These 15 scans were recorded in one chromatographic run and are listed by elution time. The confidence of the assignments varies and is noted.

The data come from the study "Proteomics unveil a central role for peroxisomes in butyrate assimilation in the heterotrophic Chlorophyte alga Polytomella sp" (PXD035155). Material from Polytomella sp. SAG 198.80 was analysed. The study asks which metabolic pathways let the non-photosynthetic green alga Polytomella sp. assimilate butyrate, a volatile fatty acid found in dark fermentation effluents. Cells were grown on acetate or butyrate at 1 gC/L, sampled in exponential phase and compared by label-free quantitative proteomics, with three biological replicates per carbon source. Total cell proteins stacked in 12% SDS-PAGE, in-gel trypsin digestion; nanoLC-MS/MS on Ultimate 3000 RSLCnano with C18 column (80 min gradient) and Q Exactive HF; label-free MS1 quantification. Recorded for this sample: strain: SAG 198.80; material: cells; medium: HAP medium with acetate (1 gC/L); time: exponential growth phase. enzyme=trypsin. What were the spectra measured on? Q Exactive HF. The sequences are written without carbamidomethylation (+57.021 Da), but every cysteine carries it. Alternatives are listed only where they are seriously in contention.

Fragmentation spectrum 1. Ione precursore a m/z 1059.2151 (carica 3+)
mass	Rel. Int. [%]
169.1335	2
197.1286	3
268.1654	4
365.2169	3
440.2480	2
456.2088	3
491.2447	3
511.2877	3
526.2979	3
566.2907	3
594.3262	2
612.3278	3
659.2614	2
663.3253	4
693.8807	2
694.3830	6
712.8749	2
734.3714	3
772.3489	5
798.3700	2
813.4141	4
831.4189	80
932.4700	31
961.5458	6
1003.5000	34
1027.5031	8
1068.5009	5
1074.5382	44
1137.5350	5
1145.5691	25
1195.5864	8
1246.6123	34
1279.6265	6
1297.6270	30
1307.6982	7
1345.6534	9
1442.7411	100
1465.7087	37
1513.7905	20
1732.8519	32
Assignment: AAQSN[+0.9840]GEIKPAASAPAPVAPVTAAATPATADASAK as its M+1 isotope
Estimated probability: 0.85
Calculated mass: 3173.6204 Da
Intensity explained: 88%
What each peak is:
int(PV-28) 169.1335
int(PV) 197.1286
int(APV) 268.1654
int(PAPV) 365.2169
int(PVTAA) 440.2480
int(PATAD) 456.2088
y5 491.2447
int(PVTAAA) 511.2877
b7 659.2614
y7 663.3253
y16-18^2 712.8749
y8 734.3714
b8 772.3489
y9-18 813.4141
y9 831.4189
y10 932.4700
y11 1003.5000
y12 1074.5382
y13 1145.5691
y14 1246.6123
b14-18 1279.6265
b14 1297.6270
y16 1442.7411
b16 1465.7087
y17 1513.7905
b19 1732.8519

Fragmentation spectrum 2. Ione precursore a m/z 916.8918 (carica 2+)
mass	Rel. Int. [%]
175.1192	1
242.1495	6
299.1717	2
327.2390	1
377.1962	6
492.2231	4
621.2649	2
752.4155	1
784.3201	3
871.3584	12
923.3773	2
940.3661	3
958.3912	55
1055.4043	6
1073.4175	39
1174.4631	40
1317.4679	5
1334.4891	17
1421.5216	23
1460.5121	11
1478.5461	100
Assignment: AGLIGSCTN[+0.9840]SSYEDMAR
Estimated probability: 0.99
Calculated mass: 1831.7717 Da
Precursor mass error: -1.4 ppm
Intensity explained: 94%
What each peak is:
y1 175.1192
b3 242.1495
y3 377.1962
y4 492.2231
y5 621.2649
y6 784.3201
y7 871.3584
y8 958.3912
y9-18 1055.4043
y9 1073.4175
y10 1174.4631
y11-17 1317.4679
y11 1334.4891
y12 1421.5216
y13 1478.5461

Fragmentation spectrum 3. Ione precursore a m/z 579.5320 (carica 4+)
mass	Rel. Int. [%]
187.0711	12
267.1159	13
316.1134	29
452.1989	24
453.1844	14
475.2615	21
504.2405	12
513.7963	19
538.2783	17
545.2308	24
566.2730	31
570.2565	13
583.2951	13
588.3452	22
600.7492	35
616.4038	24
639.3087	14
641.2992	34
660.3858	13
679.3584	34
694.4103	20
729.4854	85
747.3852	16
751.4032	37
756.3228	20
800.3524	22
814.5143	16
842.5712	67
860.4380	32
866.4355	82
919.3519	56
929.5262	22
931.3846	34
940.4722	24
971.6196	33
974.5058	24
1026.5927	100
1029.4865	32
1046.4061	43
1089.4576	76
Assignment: QFGHIILTTSQGIM[+31.9898]DHEEAR
Estimated probability: 0.40
What each peak is:
b4-18 452.1989
b4-17 453.1844
y4 504.2405
y9^2 545.2308
b5-17 566.2730
b5 583.2951
y10-17^2 600.7492
y5 641.2992
b6-17 679.3584
y6 756.3228
y7 919.3519
y9 1089.4576

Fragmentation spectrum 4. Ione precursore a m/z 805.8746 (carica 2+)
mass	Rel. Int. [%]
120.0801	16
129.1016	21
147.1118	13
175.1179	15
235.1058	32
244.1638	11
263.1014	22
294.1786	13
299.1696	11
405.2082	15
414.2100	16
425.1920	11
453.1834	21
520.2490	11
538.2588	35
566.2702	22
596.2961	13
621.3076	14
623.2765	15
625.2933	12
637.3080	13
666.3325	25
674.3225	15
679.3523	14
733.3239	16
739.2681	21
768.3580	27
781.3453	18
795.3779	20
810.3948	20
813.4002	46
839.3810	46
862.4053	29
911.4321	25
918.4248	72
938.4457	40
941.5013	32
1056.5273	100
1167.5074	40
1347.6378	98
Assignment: DFGSFDKFKDEFK as its M+1 isotope
Estimated probability: 0.99
Calculated mass: 1608.7460 Da
Intensity explained: 48%
What each peak is:
immonium F 120.0801
y1-18 129.1016
y1 147.1118
a2 235.1058
b2 263.1014
y2 294.1786
y3-18 405.2082
y4-18 520.2490
y4 538.2588
y10-17^2 637.3080
y5 666.3325
y11^2 674.3225
y6 813.4002
y7 941.5013
y8 1056.5273
y11 1347.6378

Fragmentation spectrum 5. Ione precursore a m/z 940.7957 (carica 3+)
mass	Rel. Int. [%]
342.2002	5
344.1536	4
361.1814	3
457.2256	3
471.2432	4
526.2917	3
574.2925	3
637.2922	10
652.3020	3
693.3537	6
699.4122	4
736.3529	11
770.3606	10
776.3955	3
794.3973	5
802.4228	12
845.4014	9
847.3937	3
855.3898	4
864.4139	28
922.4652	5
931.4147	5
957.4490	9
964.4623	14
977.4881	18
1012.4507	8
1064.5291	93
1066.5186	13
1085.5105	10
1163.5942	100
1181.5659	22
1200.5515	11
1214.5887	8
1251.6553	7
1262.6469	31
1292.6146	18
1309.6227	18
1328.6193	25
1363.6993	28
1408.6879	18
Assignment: KSQTFTTYQDQQTVVSIQVFEGER as its M+1 isotope
Estimated probability: 0.95
Calculated mass: 2818.3774 Da
Intensity explained: 69%
What each peak is:
y3-17 344.1536
y3 361.1814
b5-18 574.2925
y5 637.2922
b6 693.3537
y6 736.3529
b13-18^2 770.3606
b7-18 776.3955
b7 794.3973
y7-17 847.3937
y7 864.4139
b8 957.4490
y8 977.4881
y9 1064.5291
b9 1085.5105
y10 1163.5942
b10 1200.5515
y11 1262.6469
b11 1328.6193
y12 1363.6993

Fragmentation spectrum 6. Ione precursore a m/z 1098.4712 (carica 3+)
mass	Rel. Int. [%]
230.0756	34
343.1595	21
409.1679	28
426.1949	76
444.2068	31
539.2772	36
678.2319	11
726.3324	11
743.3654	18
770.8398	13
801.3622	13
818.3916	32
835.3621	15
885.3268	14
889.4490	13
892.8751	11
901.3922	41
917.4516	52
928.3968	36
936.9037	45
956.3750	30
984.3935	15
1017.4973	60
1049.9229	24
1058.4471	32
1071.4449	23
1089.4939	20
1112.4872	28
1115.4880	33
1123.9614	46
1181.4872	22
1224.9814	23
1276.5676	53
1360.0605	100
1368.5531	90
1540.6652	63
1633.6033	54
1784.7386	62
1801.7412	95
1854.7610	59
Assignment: DNLTLWTSDMQDAPDNDRDGDVKLEDAEN as its M+1 isotope
Estimated probability: 0.90
Calculated mass: 3291.4110 Da
Intensity explained: 65%
What each peak is:
b2 230.0756
b3 343.1595
b4-18 426.1949
b4 444.2068
b5-18 539.2772
b6-17 726.3324
b6 743.3654
y7-17 801.3622
y7 818.3916
y16-17^2 892.8751
y16^2 901.3922
y8 917.4516
y17-17^2 928.3968
y17^2 936.9037
y19-17^2 1049.9229
y19^2 1058.4471
y10 1089.4939
y20^2 1123.9614
y21^2 1181.4872
y22^2 1224.9814
y24-17^2 1360.0605
y24^2 1368.5531
y16-17 1784.7386
y16 1801.7412

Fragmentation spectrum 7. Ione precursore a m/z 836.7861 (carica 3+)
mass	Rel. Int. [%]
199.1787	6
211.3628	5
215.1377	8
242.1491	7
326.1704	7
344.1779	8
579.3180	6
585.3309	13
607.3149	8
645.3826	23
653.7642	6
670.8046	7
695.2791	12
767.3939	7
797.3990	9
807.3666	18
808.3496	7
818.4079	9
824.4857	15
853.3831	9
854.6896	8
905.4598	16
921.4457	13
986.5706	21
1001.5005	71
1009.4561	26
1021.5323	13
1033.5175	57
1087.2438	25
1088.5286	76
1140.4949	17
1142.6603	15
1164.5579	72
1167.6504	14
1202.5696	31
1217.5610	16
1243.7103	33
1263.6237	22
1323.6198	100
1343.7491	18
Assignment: IQVEHPVTEMVTGVDLIKEQIK as its M+2 isotope
Estimated probability: 0.90
Calculated mass: 2505.3513 Da
Intensity explained: 33%
What each peak is:
b2 242.1491
b6-17^2 344.1779
a5 579.3180
b5 607.3149
y5 645.3826
b15^2 818.4079
y8 986.5706
b9 1033.5175
y10 1142.6603
b10 1164.5579
y11 1243.7103
b11 1263.6237

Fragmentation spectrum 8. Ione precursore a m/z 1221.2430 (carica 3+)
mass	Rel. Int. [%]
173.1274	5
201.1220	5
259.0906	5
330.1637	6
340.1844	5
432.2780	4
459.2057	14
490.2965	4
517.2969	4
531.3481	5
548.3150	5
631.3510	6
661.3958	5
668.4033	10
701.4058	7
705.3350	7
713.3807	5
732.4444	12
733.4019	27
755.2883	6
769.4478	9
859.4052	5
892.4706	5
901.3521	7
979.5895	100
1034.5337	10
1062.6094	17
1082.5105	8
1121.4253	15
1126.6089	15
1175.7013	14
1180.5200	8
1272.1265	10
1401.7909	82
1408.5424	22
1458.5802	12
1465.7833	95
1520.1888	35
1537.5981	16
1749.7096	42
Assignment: SLEEVGAGDQGHMFGYATDETPELM[+15.9949]PLTHVLATK as its M+1 isotope
Estimated probability: 0.90
Calculated mass: 3659.7124 Da
Intensity explained: 64%
What each peak is:
a2 173.1274
b2 201.1220
int(EE) 259.0906
b3 330.1637
int(PEL) 340.1844
y4 432.2780
b4 459.2057
y9^2 490.2965
y5 531.3481
int(PLTHV) 548.3150
int(PLTHVL) 661.3958
y6 668.4033
y13-64^2 701.4058
y13^2 733.4019
y7 769.4478
y9 979.5895
y10 1126.6089
y11-64 1175.7013
b12 1180.5200
y13-64 1401.7909
y13 1465.7833

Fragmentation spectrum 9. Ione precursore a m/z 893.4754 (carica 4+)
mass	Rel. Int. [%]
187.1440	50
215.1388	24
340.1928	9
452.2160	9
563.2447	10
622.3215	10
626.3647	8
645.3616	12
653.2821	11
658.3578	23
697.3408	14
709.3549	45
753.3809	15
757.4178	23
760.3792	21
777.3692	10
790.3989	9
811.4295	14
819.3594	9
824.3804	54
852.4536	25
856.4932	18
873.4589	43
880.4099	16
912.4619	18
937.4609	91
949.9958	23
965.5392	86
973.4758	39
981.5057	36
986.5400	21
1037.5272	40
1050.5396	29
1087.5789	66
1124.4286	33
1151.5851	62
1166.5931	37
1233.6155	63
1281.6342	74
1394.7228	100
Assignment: TLLDSNPELYIHVIPNKAEGTLTLIDSGIGM[+15.9949]TK as its M+1 isotope
Estimated probability: 0.80
Next best: TLLDSN[+0.9840]PELYIHVIPNKAEGTLTLIDSGIGM[+15.9949]TK (0.10)
What each peak is for the leading candidate:
a2 187.1440
b2 215.1388
y4 452.2160
y6 622.3215
y7 709.3549
y8-64 760.3792
y8 824.3804
y9-64 873.4589
y9 937.4609
b17-18^2 965.5392
y19^2 981.5057
y10 1050.5396
y21^2 1087.5789
y11 1151.5851

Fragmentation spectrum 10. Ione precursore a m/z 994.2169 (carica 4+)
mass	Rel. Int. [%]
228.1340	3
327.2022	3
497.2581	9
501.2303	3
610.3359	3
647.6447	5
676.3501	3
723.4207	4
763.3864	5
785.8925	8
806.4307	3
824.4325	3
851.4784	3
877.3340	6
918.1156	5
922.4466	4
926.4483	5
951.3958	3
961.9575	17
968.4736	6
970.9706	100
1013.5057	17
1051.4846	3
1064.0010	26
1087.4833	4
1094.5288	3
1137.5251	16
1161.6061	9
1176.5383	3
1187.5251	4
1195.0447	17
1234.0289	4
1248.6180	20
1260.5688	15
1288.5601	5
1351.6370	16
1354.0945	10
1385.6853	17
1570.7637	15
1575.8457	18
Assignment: GVAIDGTPLPFEAGEMDFGEPGTN[+0.9840]GQHSFYQLIHQGR
Estimated probability: 0.85
Calculated mass: 3972.8377 Da
Precursor mass error: +0.2 ppm
Intensity explained: 70%
What each peak is:
b3 228.1340
y4 497.2581
y5 610.3359
y17^3 647.6447
y6 723.4207
y13^2 785.8925
b9-18 806.4307
b9 824.4325
y7 851.4784
y16^2 922.4466
y17-18^2 961.9575
y17^2 970.9706
y19^2 1064.0010
y20^2 1137.5251
y9 1161.6061
y21^2 1195.0447
y10 1248.6180
y22^2 1260.5688
y11 1385.6853
y13 1570.7637

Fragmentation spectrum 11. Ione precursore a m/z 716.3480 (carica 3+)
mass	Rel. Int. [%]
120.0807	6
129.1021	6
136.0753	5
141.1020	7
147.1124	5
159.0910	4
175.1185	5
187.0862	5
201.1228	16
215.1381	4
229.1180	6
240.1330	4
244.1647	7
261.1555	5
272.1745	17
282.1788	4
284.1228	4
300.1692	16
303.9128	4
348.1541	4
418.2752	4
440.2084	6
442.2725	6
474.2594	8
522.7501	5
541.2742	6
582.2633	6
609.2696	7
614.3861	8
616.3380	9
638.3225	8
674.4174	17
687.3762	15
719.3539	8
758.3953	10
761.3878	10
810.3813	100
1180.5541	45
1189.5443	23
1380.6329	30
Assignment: LWIDPAAAEAEAEAAAAAAANK with a sodium ion in place of a proton (+21.982 Da); the site is not settled
Estimated probability: 0.40
What each peak is:
y1-18 129.1021
y1 147.1124
immonium W 159.0910
int(ID-28) 201.1228
int(ID) 229.1180
int(PAA) 240.1330
y2 261.1555
a2 272.1745
int(DPA) 284.1228
b2 300.1692
y13-17^2 582.2633
y7 616.3380
y8 687.3762
y18^2 810.3813
y13 1180.5541
b11 1189.5443
y15 1380.6329

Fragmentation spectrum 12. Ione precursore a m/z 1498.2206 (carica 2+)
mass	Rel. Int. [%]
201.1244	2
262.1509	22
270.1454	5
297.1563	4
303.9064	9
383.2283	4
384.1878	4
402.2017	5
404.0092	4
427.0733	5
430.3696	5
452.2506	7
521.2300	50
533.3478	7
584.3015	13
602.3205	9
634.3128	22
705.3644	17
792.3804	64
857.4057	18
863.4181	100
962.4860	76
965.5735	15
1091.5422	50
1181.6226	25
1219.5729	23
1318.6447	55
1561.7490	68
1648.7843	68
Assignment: ISSINSISALCEASGADVQEVASAIGSDSR as its M+1 isotope
Estimated probability: 0.90
Calculated mass: 2993.4248 Da
Intensity explained: 86%
What each peak is:
b2 201.1244
y2 262.1509
b3-18 270.1454
b4-18 383.2283
y5 521.2300
b6-18 584.3015
b6 602.3205
y6 634.3128
y7 705.3644
y8 792.3804
y9 863.4181
y10 962.4860
y11 1091.5422
y12 1219.5729
y13 1318.6447
b16 1561.7490
y17 1648.7843

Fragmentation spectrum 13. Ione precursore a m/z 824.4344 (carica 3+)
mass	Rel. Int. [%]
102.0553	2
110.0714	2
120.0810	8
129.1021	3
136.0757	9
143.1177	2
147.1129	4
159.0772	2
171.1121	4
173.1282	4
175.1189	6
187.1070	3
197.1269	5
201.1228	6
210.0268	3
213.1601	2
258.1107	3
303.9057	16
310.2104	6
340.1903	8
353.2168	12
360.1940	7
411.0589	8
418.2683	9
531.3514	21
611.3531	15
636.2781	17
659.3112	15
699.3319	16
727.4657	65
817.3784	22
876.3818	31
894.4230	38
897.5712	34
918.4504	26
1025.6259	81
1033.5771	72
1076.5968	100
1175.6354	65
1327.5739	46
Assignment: EGYIHFFYEGTVGAGLPVLGTLK as its M+3 isotope
Estimated probability: 0.90
Calculated mass: 2467.2787 Da
Intensity explained: 36%
What each peak is:
a1 102.0553
immonium H 110.0714
immonium F 120.0810
y1-18 129.1021
immonium Y 136.0757
y1 147.1129
a2 159.0772
y4-17^2 201.1228
int(LPV) 310.2104
y4 418.2683
y5 531.3514
y7 727.4657
b7 894.4230
y9 897.5712
y11 1025.6259

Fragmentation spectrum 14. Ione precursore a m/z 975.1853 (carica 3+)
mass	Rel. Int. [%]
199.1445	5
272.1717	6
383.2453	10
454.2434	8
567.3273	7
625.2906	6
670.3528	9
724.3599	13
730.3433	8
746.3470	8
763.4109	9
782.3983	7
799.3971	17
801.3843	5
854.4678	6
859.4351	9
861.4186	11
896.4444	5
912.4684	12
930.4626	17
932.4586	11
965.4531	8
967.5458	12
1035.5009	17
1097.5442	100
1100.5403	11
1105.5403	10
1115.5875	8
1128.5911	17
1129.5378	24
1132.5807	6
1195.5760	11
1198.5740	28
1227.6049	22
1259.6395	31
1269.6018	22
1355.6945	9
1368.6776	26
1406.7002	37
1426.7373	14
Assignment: VVIAYEPVWAIGTGVVATPAQAQEVHAF
Estimated probability: 0.90
Calculated mass: 2922.5280 Da
Precursor mass error: +2.1 ppm
Intensity explained: 39%
What each peak is:
b2 199.1445
int(PVWA) 454.2434
int(PVWAI) 567.3273
int(PAQAQE) 625.2906
y6 730.3433
y7 801.3843
y10 1097.5442
b10 1128.5911
y11 1198.5740
y12 1269.6018
y13 1368.6776

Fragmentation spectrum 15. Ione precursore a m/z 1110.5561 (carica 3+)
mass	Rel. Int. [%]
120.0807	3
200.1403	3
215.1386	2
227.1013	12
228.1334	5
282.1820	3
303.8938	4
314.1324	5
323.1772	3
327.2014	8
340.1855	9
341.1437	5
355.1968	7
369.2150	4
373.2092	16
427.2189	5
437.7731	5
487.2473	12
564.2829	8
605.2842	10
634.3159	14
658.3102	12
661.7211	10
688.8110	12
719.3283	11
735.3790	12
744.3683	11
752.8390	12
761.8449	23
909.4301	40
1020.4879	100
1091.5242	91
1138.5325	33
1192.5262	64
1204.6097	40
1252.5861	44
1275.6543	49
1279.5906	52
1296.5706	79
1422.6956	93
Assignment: QDGNPATHAFVASPEIVTAFAIAGDLTFNPEK as its M+1 isotope
Estimated probability: 0.90
Calculated mass: 3327.6412 Da
Intensity explained: 86%
What each peak is:
immonium F 120.0807
int(LT) 215.1386
int(PE) 227.1013
int(SPE) 314.1324
int(PEI) 340.1855
int(NPE) 341.1437
y3-18 355.1968
y3 373.2092
int(SPEI) 427.2189
y4 487.2473
b12^2 605.2842
y5 634.3159
b14-17^2 688.8110
y6 735.3790
b15-18^2 752.8390
b15^2 761.8449
b18-18^2 909.4301
y9 1020.4879
y10 1091.5242
b11 1138.5325
b12-17 1192.5262
y11 1204.6097
y12 1275.6543
b13-17 1279.5906
b13 1296.5706
y13 1422.6956